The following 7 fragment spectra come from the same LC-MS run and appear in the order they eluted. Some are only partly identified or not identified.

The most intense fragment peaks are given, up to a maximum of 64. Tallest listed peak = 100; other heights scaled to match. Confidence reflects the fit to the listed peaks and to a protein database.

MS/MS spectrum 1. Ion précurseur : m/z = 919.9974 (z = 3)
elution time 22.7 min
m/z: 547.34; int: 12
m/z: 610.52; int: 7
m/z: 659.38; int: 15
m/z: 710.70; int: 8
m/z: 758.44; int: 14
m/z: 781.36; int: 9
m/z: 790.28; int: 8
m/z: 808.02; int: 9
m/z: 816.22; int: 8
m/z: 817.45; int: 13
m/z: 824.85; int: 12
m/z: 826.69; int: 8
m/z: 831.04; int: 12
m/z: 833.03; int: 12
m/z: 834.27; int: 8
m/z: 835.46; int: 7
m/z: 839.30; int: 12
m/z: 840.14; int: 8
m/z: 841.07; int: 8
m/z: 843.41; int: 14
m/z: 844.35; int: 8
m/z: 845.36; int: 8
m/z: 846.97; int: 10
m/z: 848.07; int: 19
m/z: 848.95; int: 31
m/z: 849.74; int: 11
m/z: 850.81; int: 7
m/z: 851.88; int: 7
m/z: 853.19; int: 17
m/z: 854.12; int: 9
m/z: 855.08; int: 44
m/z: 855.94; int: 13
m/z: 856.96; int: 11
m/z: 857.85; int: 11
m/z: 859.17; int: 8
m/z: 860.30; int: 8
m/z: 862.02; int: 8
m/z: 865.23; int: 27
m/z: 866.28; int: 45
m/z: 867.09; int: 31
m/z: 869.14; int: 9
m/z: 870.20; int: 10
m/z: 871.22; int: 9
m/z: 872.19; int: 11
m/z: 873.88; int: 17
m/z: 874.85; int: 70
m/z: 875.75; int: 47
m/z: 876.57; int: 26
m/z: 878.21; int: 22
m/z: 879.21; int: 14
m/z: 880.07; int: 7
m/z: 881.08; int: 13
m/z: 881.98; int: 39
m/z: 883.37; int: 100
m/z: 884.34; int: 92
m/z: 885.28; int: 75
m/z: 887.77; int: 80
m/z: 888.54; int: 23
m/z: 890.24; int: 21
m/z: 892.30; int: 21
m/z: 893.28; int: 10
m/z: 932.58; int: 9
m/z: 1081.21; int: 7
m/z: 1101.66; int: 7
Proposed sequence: LQEEGGGS(ph)DEEETGS(ph)PSEDGM(ox)QSAR
Confidence in the match: 0.45
Not ruled out: LQEEGGGSDEEETGS(ph)PSEDGM(ox)QS(ph)AR, 0.15; LQEEGGGS(ph)DEEETGSPSEDGM(ox)QS(ph)AR, 0.15
The fragments leave the site open.
Interpreted peaks (first sequence): 887.77 = precursor-H3PO4+++ | 881.98 = b16++ | 659.38 = y12++ | 610.52 = y12-H3PO4++ | 1081.21 = y21-H3PO4++ | 1101.66 = y20++

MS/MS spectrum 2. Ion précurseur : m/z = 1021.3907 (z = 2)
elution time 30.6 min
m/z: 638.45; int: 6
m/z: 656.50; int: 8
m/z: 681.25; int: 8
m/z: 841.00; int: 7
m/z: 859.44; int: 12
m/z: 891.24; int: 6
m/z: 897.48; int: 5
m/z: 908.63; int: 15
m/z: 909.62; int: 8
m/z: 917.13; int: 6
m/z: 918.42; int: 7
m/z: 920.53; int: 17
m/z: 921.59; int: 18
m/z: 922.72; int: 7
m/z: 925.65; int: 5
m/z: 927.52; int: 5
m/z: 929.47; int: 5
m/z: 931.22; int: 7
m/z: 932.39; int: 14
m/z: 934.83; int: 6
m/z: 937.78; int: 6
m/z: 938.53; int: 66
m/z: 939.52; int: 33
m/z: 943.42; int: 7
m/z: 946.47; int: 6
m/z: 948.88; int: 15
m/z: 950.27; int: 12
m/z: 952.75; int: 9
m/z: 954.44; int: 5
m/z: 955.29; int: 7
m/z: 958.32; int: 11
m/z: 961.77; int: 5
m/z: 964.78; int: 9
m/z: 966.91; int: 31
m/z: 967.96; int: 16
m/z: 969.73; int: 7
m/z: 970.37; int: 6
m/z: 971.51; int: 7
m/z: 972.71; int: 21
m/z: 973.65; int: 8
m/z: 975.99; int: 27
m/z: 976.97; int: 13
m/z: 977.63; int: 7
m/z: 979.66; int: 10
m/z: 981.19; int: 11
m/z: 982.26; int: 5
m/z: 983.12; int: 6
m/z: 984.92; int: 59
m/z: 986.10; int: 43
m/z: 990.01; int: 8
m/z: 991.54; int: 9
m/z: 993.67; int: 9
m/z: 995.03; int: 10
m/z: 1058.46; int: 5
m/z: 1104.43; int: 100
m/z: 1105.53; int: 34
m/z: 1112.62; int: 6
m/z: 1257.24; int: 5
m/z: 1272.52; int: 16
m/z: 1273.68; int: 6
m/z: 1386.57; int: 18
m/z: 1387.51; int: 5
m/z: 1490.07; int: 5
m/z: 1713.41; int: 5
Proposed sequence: AGEAPTENPAPPTQQS(ph)S(ph)AE
Confidence in the match: 0.40
Not ruled out: AGEAPTENPAPPT(ph)QQSS(ph)AE, 0.25; AGEAPTENPAPPT(ph)QQS(ph)SAE, 0.20
The fragments leave the site open.
Source protein: Y-box-binding protein 3 (YBX3, P16989); Organism: Homo sapiens
Interpreted peaks (first sequence): 1104.43 = y9 | 938.53 = b10 | 1105.53 = y9 iso1 | 939.52 = b10 iso1 | 972.71 = precursor-H3PO4++ | 1386.57 = y12 | 921.59 = b10-NH3 | 920.53 = b10-H2O | 1272.52 = y11 | 681.25 = y5 | 656.50 = b7 | 922.72 = b10-NH3 iso1 | 1273.68 = y11 iso1 | 638.45 = b7-H2O | 1387.51 = y12 iso1

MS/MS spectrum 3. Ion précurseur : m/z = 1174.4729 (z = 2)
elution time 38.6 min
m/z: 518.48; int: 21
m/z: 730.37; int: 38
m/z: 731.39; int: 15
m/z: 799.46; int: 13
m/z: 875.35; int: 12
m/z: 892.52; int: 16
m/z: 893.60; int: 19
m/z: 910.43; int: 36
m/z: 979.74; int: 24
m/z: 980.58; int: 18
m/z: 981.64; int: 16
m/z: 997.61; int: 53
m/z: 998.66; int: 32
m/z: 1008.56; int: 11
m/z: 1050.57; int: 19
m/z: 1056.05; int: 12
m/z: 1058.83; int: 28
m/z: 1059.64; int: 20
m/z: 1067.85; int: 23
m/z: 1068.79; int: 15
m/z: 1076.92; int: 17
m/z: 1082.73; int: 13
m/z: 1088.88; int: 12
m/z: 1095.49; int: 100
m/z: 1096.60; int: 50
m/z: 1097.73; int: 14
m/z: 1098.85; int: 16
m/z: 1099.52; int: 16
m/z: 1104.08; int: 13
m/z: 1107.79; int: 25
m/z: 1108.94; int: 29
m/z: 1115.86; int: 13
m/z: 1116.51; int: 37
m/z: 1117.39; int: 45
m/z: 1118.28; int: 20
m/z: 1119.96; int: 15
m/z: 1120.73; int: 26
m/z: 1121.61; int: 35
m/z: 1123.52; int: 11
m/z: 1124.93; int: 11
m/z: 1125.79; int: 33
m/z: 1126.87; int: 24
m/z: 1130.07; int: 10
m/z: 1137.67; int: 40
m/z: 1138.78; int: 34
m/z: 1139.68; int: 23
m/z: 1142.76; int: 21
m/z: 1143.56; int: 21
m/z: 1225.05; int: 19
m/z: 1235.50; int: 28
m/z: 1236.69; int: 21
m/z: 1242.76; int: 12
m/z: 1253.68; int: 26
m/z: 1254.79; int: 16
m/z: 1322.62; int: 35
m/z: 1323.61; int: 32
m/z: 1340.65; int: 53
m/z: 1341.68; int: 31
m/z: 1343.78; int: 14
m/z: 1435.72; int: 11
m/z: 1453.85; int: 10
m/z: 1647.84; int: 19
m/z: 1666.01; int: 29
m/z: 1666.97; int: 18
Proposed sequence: S(ph)LSNSNPDISGTPTS(ph)PDDEVR
Confidence in the match: 0.40
Not ruled out: SLSNS(ph)NPDISGTPTS(ph)PDDEVR, 0.25; SLS(ph)NSNPDISGTPTS(ph)PDDEVR, 0.15; S(ph)LSNSNPDISGT(ph)PTSPDDEVR, 0.10
The fragments leave the site open.
Source protein: Dedicator of cytokinesis protein 7 (DOCK7, Q96N67); Organism: Homo sapiens
Interpreted peaks (first sequence): 1095.49 = y9 or b10 | 1340.65 = y12 | 997.61 = y9-H3PO4 or b10-H3PO4 | 730.37 = y6 | 910.43 = b9-H3PO4 | 1125.79 = precursor-H3PO4++ | 1341.68 = y12 iso1 | 1666.01 = y15 | 1235.50 = b12-H2O or y11-H2O | 1253.68 = y11 or b12 | 518.48 = y4 | 1647.84 = y15-H2O | 1666.97 = y15 iso1 | 731.39 = y6 iso1 | 799.46 = y7-H3PO4 | 1242.76 = y12-H3PO4 | 1435.72 = y13-H2O | 1008.56 = b9 | 1453.85 = y13

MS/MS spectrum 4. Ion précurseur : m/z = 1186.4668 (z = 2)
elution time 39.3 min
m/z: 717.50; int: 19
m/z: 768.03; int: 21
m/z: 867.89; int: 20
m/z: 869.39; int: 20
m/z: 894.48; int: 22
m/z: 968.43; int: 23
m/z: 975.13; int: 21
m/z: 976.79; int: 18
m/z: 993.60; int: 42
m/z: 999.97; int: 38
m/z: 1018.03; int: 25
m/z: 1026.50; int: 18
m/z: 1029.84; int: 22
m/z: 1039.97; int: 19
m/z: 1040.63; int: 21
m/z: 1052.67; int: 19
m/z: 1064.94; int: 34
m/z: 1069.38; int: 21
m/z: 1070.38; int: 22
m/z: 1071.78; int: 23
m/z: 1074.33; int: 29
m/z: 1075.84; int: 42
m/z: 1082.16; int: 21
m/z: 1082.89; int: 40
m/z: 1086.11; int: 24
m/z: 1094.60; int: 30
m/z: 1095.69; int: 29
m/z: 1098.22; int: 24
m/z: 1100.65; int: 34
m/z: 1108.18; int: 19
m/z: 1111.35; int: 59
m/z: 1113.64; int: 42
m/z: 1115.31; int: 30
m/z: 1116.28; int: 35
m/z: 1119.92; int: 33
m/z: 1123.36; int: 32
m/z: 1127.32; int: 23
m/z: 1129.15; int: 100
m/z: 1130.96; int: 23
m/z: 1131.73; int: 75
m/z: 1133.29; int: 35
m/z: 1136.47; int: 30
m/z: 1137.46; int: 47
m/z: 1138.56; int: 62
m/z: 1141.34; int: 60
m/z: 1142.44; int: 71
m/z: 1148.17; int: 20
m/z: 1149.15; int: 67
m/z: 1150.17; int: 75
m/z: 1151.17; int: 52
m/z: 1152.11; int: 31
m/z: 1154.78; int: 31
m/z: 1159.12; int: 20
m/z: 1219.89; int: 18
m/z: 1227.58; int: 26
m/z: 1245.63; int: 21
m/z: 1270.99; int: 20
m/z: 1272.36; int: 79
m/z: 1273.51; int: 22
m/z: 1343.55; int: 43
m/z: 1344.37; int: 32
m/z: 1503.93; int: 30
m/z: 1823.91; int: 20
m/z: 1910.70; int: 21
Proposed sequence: unassigned

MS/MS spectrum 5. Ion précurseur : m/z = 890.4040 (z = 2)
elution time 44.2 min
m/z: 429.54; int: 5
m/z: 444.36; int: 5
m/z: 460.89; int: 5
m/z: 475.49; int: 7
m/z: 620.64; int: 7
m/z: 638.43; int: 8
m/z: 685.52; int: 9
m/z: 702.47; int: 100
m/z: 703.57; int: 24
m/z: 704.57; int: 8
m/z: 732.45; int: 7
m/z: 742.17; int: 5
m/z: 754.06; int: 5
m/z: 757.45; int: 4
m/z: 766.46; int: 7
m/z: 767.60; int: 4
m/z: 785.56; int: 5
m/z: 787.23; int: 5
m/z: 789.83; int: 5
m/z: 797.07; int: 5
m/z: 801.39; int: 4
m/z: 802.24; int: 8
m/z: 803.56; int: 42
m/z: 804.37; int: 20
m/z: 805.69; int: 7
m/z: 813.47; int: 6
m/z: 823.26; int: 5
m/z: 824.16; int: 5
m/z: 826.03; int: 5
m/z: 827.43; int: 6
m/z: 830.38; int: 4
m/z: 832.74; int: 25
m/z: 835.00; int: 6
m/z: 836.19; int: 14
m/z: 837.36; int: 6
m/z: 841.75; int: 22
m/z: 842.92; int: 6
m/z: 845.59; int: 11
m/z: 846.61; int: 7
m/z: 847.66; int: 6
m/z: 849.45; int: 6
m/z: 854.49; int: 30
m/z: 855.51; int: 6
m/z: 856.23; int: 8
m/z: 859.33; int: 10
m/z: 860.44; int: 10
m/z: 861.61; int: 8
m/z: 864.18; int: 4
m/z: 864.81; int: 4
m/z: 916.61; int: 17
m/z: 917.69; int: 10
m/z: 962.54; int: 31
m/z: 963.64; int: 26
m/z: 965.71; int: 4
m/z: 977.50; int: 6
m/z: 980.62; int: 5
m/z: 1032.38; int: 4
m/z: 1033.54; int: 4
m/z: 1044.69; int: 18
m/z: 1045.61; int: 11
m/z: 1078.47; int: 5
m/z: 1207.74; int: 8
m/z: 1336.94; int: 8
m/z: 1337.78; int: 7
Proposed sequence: S(ph)YIEYQLTPTNTNR
Confidence in the match: 0.85
Not ruled out: SY(ph)IEYQLTPTNTNR, 0.05
The fragments leave the site open.
Modifications: phosphorylation on S1; Source protein: Sorting nexin-9 (SNX9, Q9Y5X1); Organism: Homo sapiens
Interpreted peaks (first sequence): 702.47 = y6 | 803.56 = y7 | 703.57 = y6 iso1 | 841.75 = precursor-H3PO4++ | 804.37 = y7 iso1 | 1044.69 = y9 | 916.61 = y8 | 1045.61 = y9 iso1 | 917.69 = y8 iso1 | 685.52 = y6-NH3 | 638.43 = b5-H3PO4 | 1336.94 = y11 | 1207.74 = y10 | 766.46 = b6-H3PO4 | 475.49 = b4-H3PO4 | 1337.78 = y11 iso1 | 977.50 = b7 | 785.56 = y7-H2O | 444.36 = b3 | 980.62 = b8-H3PO4 | 1078.47 = b8 | 767.60 = b6-H3PO4 iso1

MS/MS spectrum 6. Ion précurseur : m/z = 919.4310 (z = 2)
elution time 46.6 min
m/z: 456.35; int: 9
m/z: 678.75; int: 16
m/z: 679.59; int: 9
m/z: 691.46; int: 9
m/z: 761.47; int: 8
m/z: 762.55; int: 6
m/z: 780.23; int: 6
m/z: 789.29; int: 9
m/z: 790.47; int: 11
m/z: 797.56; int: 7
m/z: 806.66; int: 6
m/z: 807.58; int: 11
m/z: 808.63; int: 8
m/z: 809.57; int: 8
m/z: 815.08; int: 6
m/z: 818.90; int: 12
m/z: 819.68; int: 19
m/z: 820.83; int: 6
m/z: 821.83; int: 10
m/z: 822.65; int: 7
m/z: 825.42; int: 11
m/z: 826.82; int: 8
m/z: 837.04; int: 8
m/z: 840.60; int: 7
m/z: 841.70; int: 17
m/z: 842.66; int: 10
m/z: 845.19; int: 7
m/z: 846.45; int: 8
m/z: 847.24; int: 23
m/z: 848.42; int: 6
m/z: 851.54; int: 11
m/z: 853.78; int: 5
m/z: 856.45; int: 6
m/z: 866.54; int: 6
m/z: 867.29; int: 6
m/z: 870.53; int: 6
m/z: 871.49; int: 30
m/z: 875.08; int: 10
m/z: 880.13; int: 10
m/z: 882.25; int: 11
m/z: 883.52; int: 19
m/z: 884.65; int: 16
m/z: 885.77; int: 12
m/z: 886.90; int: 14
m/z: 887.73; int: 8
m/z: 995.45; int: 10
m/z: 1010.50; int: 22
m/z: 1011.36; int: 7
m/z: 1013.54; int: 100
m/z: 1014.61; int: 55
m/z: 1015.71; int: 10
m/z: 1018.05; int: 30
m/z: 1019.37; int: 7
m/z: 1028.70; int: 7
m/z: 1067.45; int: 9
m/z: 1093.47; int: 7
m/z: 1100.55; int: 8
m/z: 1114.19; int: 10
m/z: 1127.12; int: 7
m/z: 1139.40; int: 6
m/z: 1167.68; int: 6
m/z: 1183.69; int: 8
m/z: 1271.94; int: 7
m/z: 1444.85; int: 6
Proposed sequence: M(ox)FVSSSGLPPS(ph)PVPSPR
Confidence in the match: 0.85
Not ruled out: M(ox)FVSSSGLPPSPVPS(ph)PR, 0.10
The fragments leave the site open.
Modifications: oxidation on M1 and phosphorylation on S11; Source protein: PABIR family member 2 (PABIR2, Q7Z309); Organism: Homo sapiens
Interpreted peaks (first sequence): 1013.54 = y9 | 1014.61 = y9 iso1 | 825.42 = b8 | 995.45 = y9-H2O | 456.35 = y4 | 1183.69 = y11 | 1019.37 = b10 | 1028.70 = y10-H3PO4 | 1444.85 = y14

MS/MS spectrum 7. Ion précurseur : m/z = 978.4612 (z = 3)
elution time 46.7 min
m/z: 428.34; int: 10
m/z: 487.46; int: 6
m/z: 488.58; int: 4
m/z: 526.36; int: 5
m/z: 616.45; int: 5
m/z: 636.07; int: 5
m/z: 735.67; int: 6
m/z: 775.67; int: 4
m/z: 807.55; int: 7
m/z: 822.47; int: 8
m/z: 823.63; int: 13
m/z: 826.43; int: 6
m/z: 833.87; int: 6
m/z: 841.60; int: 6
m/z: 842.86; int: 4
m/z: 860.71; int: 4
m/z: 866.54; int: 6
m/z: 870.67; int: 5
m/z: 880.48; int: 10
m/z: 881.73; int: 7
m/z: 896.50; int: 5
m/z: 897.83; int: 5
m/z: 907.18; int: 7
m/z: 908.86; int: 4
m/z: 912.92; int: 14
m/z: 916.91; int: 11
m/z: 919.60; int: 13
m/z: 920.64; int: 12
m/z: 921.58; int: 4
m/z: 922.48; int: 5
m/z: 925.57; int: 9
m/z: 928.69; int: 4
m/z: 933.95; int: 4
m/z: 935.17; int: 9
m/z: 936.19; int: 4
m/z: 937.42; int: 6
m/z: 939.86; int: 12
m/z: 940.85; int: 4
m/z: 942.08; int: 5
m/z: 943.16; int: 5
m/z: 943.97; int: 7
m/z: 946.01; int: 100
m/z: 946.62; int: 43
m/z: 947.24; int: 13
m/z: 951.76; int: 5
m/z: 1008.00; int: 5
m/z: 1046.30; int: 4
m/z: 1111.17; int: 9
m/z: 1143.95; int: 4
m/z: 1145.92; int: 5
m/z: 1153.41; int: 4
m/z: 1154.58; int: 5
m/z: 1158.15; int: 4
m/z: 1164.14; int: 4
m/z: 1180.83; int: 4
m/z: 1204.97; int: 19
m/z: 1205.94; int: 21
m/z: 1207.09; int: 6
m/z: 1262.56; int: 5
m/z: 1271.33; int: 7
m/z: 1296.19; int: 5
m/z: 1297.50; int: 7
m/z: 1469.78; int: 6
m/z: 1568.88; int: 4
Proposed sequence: RS(ph)SDPALIGLSTSVSDSNFSSEEPSRK
Confidence in the match: 0.60
Not ruled out: RSS(ph)DPALIGLSTSVSDSNFSSEEPSRK, 0.35
The fragments leave the site open.
Source protein: Partitioning defective 3 homolog (PARD3, Q8TEW0); Organism: Homo sapiens
Interpreted peaks (first sequence): 946.01 = precursor-H3PO4+++ | 1204.97 = y23++ | 919.60 = y8 | 428.34 = b4-H3PO4 | 925.57 = b18-H2O++ | 822.47 = b8-H3PO4 | 807.55 = b7 | 487.46 = y4 | 735.67 = y13++ | 1469.78 = y13 | 922.48 = y17++ | 526.36 = b4 | 616.45 = y5 | 1046.30 = b21-H3PO4++

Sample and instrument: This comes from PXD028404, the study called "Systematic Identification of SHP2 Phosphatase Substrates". Sample: Homo sapiens. Sample details: strain: HEK293 SHP2 knockout; material: cells; genotype: wild-type SHP2; treatment: EGF. Enzyme used for proteolysis: trypsin. Fragment spectra were generated by CID and measured on LTQ Orbitrap Velos. Low-resolution MS/MS; allow 0.5 m/z on fragment masses.